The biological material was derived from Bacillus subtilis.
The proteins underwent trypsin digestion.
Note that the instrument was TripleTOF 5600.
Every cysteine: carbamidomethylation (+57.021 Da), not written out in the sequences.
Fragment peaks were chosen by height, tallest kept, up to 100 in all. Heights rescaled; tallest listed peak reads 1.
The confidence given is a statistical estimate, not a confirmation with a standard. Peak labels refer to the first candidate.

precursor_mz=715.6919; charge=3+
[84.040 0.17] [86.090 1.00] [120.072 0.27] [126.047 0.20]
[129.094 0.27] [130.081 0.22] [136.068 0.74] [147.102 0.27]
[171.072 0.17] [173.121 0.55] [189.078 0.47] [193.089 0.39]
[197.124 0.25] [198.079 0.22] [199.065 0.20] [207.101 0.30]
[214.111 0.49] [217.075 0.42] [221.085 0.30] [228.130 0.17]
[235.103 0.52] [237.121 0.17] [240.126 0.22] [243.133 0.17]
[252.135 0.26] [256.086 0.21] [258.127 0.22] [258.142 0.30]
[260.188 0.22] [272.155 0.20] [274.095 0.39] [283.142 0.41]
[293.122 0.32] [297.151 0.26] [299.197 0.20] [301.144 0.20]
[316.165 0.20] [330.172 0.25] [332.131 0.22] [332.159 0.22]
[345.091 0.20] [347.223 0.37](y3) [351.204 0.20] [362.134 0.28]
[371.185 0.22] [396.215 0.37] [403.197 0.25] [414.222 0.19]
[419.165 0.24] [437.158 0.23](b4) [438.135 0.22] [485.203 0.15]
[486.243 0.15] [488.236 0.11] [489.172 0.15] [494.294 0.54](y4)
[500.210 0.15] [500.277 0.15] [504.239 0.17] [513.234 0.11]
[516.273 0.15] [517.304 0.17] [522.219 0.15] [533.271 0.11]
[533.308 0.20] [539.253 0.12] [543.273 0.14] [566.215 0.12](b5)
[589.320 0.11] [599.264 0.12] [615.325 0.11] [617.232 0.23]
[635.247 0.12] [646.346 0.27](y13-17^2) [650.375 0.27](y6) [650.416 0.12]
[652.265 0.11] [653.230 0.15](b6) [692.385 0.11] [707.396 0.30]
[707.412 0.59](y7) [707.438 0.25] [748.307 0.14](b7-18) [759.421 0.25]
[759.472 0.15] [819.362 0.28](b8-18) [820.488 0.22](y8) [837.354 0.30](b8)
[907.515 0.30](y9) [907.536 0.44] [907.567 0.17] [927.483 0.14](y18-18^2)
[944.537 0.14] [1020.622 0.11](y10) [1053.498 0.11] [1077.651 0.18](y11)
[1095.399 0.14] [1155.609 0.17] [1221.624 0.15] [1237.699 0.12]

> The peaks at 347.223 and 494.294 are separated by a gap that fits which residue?
A gap of 147.071 fits phenylalanine (F), residue mass 147.068.

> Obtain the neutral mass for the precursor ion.
Multiplying (m/z − 1.00728) by 3 gives a neutral mass of 2144.054 Da.

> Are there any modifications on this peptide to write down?
No, none.

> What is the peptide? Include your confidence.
{"SEGYESIAACGLSLGGVFSLK": "99%"}